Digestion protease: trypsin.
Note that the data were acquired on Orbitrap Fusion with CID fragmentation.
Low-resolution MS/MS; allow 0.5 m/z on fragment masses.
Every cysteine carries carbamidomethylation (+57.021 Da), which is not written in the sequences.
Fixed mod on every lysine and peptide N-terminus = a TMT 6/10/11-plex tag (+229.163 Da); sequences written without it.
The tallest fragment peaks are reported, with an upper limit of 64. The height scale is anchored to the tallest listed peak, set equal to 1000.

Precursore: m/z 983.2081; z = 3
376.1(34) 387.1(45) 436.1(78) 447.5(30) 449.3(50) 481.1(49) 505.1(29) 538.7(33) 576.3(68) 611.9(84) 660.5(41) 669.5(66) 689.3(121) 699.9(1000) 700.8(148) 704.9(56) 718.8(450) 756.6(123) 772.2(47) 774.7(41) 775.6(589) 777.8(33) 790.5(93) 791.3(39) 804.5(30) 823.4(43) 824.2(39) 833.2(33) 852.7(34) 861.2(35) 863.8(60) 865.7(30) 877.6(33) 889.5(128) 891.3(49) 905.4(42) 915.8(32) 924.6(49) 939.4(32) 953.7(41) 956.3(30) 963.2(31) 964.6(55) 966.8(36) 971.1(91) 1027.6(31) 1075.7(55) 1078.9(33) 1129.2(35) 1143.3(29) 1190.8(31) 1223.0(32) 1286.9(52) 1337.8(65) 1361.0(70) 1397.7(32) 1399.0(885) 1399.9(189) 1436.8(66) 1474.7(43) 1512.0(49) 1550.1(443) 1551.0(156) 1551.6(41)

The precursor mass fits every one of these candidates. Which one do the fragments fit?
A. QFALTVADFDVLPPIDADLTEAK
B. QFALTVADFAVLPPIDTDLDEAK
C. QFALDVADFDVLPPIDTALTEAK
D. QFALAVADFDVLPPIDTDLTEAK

A, peptide QFALTVADFDVLPPIDADLTEAK.

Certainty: high, 99%
Assignments:
y2: 447.5
b9++: 611.9
b4: 689.3
y11++: 699.9
b11++: 718.8
y12++: 756.6
b12++: 775.6
y5 or b5: 790.5
b6: 889.5
b8: 1075.7
b10: 1337.8
y11: 1399.0
y11 iso1: 1399.9
b11: 1436.8
y12: 1512.0
b12: 1550.1
b12 iso1: 1551.0